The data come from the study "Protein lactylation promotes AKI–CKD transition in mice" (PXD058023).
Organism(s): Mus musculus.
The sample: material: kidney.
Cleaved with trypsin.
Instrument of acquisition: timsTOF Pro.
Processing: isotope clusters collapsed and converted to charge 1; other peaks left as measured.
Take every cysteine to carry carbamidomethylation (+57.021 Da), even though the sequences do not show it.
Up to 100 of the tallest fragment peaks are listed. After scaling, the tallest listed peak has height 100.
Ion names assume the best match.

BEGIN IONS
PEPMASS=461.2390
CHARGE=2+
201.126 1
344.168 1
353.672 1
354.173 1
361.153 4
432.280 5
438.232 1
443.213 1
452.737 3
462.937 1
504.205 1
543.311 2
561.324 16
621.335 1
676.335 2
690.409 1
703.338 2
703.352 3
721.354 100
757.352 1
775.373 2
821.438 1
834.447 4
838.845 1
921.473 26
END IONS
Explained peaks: b2 (201.126), b3 (361.153), y3 (432.280), y4-H2O (543.311), y4 (561.324), y5-H2O (703.338), y5 (721.354), b6-H2O (757.352), b6 (775.373), y6 (834.447), parent (921.473)
Interpretation: SLCEK(hib)AK
Match confidence: 85%
Elemental formula: C38H68N10O14S | Theoretical neutral mass: 920.4637 Da | Precursor error: -0.3 ppm | Explained intensity: 88% | Protein match: Serine/threonine-protein phosphatase 2A catalytic subunit alpha isoform (Ppp2ca, P63330) | Position in protein: 30-36 | Protein's organism: Mus musculus | Residues the ladder does not order: K5-A6